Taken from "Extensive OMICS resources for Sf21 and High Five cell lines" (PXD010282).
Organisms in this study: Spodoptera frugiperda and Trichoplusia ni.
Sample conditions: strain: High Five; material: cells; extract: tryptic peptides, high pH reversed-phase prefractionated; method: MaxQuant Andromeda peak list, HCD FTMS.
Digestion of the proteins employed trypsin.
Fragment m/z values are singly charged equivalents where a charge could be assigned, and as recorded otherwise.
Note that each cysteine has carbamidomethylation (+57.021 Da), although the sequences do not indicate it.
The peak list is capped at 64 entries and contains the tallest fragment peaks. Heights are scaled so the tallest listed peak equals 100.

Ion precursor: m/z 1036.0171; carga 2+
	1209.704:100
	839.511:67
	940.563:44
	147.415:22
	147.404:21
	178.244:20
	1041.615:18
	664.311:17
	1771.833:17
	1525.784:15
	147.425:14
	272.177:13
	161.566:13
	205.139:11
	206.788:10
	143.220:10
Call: IWDMSDNPATTPNQLVLR 90%
PTMs: none; Calculated monoisotopic mass: 2070.0204 Da; Precursor mass error: -0.4 ppm; Explained intensity: 67%; Bonds covered: 6 of 17
Peaks accounted for:
  272.177 a2
  839.511 y7
  940.563 y8
  1041.615 y9
  1209.704 y11
  1525.784 y14
  1771.833 y16